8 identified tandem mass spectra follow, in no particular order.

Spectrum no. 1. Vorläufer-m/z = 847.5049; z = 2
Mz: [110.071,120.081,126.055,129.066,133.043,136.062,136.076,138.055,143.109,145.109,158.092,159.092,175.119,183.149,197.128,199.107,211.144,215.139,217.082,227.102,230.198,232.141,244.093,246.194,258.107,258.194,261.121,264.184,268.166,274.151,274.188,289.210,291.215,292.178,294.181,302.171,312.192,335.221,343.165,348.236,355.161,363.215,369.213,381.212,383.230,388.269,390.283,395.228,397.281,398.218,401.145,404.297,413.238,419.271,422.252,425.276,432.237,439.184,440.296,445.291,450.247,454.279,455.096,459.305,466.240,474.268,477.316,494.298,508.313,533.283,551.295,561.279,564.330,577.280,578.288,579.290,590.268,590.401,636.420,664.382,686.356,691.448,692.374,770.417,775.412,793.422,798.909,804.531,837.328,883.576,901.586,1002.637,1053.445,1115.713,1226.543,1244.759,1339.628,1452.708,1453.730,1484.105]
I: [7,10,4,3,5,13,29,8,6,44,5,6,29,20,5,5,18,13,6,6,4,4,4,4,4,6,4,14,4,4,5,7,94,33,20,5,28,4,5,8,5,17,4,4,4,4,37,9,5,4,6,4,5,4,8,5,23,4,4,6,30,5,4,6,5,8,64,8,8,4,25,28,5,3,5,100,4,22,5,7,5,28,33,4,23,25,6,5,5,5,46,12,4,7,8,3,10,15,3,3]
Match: (itraq4)-FASEITPITISVK(itraq4) - 99%
Assignments: 120.081 immonium F; 145.109 intact tag; 183.149 internal PI-CO; 197.128 internal IT-H2O; 199.107 internal TP; 211.144 internal PI; 215.139 internal IT; 217.082 internal SE; 264.184 a(1); 274.188 y(1)-NH3; 291.215 y(1); 292.178 b(1); 294.181 internal ITP-H2O; 302.171 internal TIS; 312.192 internal ITP; 335.221 a(2); 363.215 b(2); 390.283 y(2); 413.238 internal TPIT; 422.252 a(3); 425.276 internal ITPI; 432.237 b(3)-H2O; 450.247 b(3); 459.305 y(3)-H2O; 477.316 y(3); 551.295 a(4); 561.279 b(4)-H2O; 579.290 b(4); 590.401 y(4); 664.382 a(5); 691.448 y(5); 692.374 b(5); 775.412 b(6)-H2O; 793.422 b(6); 804.531 y(6); 883.576 y(7)-H2O; 901.586 y(7); 1002.637 y(8); 1115.713 y(9); 1244.759 y(10)

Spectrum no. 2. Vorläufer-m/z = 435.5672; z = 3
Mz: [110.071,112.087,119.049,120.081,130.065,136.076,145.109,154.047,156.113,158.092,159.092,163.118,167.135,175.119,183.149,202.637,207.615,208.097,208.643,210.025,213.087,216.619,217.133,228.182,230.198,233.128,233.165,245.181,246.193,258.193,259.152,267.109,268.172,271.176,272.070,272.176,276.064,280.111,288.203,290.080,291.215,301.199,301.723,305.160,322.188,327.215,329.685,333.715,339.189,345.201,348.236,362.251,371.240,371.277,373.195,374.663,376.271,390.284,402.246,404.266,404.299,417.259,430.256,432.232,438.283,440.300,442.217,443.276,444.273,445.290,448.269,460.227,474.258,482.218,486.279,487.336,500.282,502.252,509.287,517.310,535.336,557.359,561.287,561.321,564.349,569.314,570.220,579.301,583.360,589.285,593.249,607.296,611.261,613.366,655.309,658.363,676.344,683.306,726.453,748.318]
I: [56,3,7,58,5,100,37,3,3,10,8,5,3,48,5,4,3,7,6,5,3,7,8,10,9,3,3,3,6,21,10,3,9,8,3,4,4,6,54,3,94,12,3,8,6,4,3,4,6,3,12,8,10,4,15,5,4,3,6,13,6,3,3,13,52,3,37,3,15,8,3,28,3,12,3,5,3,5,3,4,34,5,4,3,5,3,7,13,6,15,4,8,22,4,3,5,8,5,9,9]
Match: (itraq4)-NNSFYPFK(itraq4) - 99%
Assignments: 120.081 immonium F; 136.076 immonium Y; 145.109 intact tag; 259.152 b(1); 268.172 y(3)++; 291.215 y(1); 345.201 a(2); 373.195 b(2); 432.232 a(3); 438.283 y(2); 442.217 b(3)-H2O; 460.227 b(3); 535.336 y(3); 579.301 a(4); 589.285 b(4)-H2O; 607.296 b(4)

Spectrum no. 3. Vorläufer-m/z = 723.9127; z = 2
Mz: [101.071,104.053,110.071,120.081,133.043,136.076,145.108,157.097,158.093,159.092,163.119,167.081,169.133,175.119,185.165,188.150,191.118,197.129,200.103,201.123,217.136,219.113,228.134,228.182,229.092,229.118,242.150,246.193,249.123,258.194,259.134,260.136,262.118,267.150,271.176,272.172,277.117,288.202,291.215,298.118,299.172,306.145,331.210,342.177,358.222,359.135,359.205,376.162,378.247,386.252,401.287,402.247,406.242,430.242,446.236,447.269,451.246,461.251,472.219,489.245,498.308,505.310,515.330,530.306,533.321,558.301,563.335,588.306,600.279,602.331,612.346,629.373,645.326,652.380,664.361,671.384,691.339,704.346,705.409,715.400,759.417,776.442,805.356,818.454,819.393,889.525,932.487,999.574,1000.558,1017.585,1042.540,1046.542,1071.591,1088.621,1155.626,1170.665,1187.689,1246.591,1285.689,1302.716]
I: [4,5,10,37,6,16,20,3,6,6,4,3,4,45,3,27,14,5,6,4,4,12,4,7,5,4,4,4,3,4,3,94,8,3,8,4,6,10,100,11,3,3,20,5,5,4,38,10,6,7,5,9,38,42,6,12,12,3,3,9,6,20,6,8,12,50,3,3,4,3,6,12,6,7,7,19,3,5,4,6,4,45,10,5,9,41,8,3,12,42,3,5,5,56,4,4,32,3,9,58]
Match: (itraq4)-DVAQIFNNILR - 99%
Assignments: 101.071 immonium Q; 120.081 immonium F; 145.108 intact tag; 158.093 y(1)-NH3; 175.119 y(1); 200.103 internal AQ; 228.134 internal NI; 229.092 internal NN; 242.150 internal QI; 260.136 b(1); 262.118 internal FN; 271.176 y(2)-NH3; 288.202 y(2); 299.172 internal VAQ; 331.210 a(2); 342.177 internal NNI; 359.205 b(2); 376.162 internal FNN; 401.287 y(3); 402.247 a(3); 430.242 b(3); 489.245 internal IFNN; 498.308 y(4)-NH3; 515.330 y(4); 530.306 a(4); 558.301 b(4); 612.346 y(5)-NH3; 629.373 y(5); 671.384 b(5); 715.400 prec-NH3++; 759.417 y(6)-NH3; 776.442 y(6); 818.454 b(6); 889.525 y(7); 932.487 b(7); 1000.558 y(8)-NH3; 1017.585 y(8); 1046.542 b(8); 1071.591 y(9)-NH3; 1088.621 y(9); 1170.665 y(10)-NH3; 1187.689 y(10)

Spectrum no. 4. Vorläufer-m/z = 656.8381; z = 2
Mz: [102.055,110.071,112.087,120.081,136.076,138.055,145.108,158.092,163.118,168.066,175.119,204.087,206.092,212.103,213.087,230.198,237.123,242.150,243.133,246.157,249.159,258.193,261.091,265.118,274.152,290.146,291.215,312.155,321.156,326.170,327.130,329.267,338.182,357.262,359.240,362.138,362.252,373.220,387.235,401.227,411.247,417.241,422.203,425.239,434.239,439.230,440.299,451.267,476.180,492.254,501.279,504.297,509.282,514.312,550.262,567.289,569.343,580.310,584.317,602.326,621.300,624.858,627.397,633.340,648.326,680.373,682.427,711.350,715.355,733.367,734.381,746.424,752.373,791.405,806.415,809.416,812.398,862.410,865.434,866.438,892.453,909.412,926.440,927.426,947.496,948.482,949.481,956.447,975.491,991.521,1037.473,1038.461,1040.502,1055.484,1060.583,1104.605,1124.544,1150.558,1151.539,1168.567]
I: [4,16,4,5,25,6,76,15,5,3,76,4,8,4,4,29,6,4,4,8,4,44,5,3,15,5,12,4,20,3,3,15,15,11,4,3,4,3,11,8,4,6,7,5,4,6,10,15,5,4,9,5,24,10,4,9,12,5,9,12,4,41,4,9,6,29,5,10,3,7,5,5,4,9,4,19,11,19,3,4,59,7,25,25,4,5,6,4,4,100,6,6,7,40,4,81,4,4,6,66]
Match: (itraq4)-LENTMELYR - 99%
Assignments: 102.055 immonium E; 112.087 immonium R-NH3; 136.076 immonium Y; 145.108 intact tag; 158.092 y(1)-NH3; 175.119 y(1); 230.198 a(1); 258.193 b(1); 321.156 y(2)-NH3; 338.182 y(2); 359.240 a(2); 362.138 internal TME; 387.235 b(2); 434.239 y(3)-NH3; 451.267 y(3); 476.180 internal ENTM; 501.279 b(3); 580.310 y(4); 584.317 b(4)-H2O; 602.326 b(4); 648.326 prec-NH3++; 711.350 y(5); 715.355 b(5)-H2O; 733.367 b(5); 812.398 y(6); 862.410 b(6); 909.412 y(7)-NH3; 926.440 y(7); 947.496 a(7); 975.491 b(7); 1037.473 y(8)-H2O; 1038.461 y(8)-NH3; 1055.484 y(8)

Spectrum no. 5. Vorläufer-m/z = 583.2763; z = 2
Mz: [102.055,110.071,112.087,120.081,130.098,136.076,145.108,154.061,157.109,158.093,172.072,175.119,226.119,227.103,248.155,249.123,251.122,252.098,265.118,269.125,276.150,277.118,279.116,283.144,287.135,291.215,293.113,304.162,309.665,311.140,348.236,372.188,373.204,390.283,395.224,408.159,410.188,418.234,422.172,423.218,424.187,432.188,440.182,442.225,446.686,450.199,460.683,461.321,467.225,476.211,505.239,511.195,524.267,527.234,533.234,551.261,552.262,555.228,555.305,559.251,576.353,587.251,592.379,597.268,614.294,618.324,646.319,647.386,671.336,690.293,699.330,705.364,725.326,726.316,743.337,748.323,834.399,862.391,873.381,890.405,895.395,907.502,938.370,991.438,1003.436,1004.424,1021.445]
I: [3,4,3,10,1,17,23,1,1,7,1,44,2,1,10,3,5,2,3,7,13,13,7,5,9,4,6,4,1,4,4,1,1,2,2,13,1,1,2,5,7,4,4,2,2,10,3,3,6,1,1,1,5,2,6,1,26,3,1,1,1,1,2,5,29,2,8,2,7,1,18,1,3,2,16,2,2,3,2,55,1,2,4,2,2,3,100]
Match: (itraq4)-MFEFYER - 99%
Assignments: 102.055 immonium E; 112.087 immonium R-NH3; 120.081 immonium F; 136.076 immonium Y; 145.108 intact tag; 157.109 y(1)-H2O; 158.093 y(1)-NH3; 175.119 y(1); 248.155 a(1); 249.123 internal FE-CO; 265.118 internal YE-CO; 276.150 b(1); 277.118 internal FE; 283.144 internal FY-CO; 287.135 y(2)-NH3; 293.113 internal YE; 304.162 y(2); 311.140 internal FY; 395.224 a(2); 422.172 internal EFY-H2O; 423.218 b(2); 424.187 internal FEF; 440.182 internal EFY; 450.199 y(3)-NH3; 467.225 y(3); 524.267 a(3); 552.262 b(3); 587.251 internal FEFY; 597.268 y(4)-NH3; 614.294 y(4); 671.336 a(4); 699.330 b(4); 725.326 y(5)-H2O; 726.316 y(5)-NH3; 743.337 y(5); 834.399 a(5); 862.391 b(5); 873.381 y(6)-NH3; 890.405 y(6); 991.438 b(6)

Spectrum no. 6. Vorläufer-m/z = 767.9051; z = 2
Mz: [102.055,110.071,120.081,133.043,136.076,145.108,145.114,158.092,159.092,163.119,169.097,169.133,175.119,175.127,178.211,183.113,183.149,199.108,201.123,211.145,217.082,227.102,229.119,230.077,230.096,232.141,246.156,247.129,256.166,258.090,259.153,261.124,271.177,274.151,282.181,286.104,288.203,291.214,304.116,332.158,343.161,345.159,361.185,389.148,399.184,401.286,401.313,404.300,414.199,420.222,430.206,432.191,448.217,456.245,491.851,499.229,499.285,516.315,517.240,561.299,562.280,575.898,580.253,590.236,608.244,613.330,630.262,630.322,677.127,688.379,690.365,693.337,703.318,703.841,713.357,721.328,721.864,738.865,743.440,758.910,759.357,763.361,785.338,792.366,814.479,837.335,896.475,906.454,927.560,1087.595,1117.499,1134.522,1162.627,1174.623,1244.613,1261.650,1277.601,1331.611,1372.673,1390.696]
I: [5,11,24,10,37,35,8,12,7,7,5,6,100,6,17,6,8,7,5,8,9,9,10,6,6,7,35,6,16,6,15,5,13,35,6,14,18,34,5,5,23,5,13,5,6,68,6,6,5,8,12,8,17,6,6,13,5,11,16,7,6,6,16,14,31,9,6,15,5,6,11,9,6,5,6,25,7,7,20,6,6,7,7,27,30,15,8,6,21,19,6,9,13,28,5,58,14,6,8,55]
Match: (itraq4)-ESSC(cam)LALNDLLR - 99%
Assignments: 102.055 immonium E; 133.043 immonium C(cam); 145.108 intact tag; 158.092 y(1)-NH3; 175.119 y(1); 201.123 internal DL-CO; 229.119 internal DL; 230.077 internal ND; 246.156 a(1); 271.177 y(2)-NH3; 274.151 b(1); 288.203 y(2); 343.161 internal LND; 345.159 internal C(cam)LA; 361.185 b(2); 401.286 y(3); 414.199 internal ALND; 420.222 a(3); 430.206 b(3)-H2O; 432.191 internal SC(cam)LA; 448.217 b(3); 456.245 internal LNDL; 499.285 y(4)-NH3; 516.315 y(4); 580.253 a(4); 590.236 b(4)-H2O; 608.244 b(4); 613.330 y(5)-NH3; 693.337 a(5); 703.318 b(5)-H2O; 721.328 b(5); 743.440 y(6); 792.366 b(6); 814.479 y(7); 927.560 y(8); 1087.595 y(9); 1117.499 b(9)-NH3; 1134.522 b(9); 1174.623 y(10); 1244.613 y(11)-NH3; 1261.650 y(11)

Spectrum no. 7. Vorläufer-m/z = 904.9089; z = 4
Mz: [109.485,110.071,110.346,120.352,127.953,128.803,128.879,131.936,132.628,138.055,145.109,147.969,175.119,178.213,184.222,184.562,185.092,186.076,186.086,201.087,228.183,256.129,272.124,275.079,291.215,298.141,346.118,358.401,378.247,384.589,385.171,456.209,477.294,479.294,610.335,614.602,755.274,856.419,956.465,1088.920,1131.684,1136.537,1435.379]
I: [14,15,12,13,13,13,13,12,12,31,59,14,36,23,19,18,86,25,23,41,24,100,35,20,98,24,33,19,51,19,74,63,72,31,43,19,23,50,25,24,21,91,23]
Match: (ac)-AAAEAANC(cam)IMEVSC(cam)GQAESSEK(itraq4)PNAEDMTSK(itraq4) - 90%
Assignments: 145.109 intact tag; 185.092 b(2); 186.086 internal AN; 201.087 internal AE; 256.129 b(3); 272.124 internal AAE; 275.079 internal NC(cam); 291.215 y(1); 346.118 internal ANC(cam); 378.247 y(2); 385.171 b(4); 456.209 b(5); 479.294 y(3); 610.335 y(4); 856.419 y(13)++; 956.465 y(15)++; 1136.537 y(9)

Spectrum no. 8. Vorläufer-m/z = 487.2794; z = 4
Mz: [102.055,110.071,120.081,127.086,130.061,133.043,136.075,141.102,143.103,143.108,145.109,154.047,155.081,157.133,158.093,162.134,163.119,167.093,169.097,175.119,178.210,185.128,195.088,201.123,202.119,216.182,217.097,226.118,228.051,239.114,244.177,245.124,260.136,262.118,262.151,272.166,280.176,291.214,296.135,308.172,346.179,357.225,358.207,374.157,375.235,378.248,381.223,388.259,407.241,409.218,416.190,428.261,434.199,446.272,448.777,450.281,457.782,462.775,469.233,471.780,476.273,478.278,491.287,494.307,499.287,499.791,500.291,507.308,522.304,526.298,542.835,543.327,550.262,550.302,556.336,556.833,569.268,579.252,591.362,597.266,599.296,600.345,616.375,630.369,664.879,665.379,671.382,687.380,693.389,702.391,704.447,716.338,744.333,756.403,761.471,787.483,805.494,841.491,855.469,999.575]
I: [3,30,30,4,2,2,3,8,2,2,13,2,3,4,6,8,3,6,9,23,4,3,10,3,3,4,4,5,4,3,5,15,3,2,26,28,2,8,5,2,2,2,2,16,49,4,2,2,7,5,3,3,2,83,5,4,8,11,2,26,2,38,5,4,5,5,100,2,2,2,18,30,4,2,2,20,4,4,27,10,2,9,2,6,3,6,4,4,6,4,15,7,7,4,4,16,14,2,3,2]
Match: (itraq4)-VYAILTHGIFSGPAISR - 99%
Assignments: 110.071 immonium H; 120.081 immonium F; 127.086 internal GP-CO; 136.075 immonium Y; 141.102 internal PA-CO; 145.109 intact tag; 155.081 internal GP; 157.133 internal AI-CO; 158.093 y(1)-NH3; 167.093 internal HG-CO; 169.097 internal PA; 175.119 y(1); 185.128 internal AI; 195.088 internal HG; 201.123 internal IS; 216.182 a(1); 226.118 internal GPA; 239.114 internal TH; 244.177 b(1); 245.124 y(2)-NH3; 262.151 y(2); 272.166 y(5)++; 296.135 internal THG; 308.172 internal HGI; 357.225 y(3)-H2O; 358.207 y(3)-NH3; 375.235 y(3); 407.241 b(2); 409.218 y(8)-NH3++; 428.261 y(4)-H2O; 446.272 y(4); 450.281 a(3); 462.775 b(7)-H2O++; 471.780 b(7)++; 478.278 b(3); 491.287 b(8)-H2O++; 500.291 b(8)++; 526.298 y(5)-NH3; 543.327 y(5); 556.833 b(9)++; 591.362 b(4); 600.345 y(6); 630.369 b(10)++; 664.879 b(11)-H2O++; 687.380 y(7); 693.389 b(12)-H2O++; 702.391 b(12)++; 704.447 b(5); 787.483 b(6)-H2O; 805.494 b(6); 999.575 b(8)

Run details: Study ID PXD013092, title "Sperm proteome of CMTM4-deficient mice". The sample under study is from Mus musculus. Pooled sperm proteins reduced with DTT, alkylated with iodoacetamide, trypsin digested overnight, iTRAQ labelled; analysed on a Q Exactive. Experimental condition: material: sperm; itraq mix: Cmtm4 knockout and wild type. The protease here was trypsin. MS used: Q Exactive.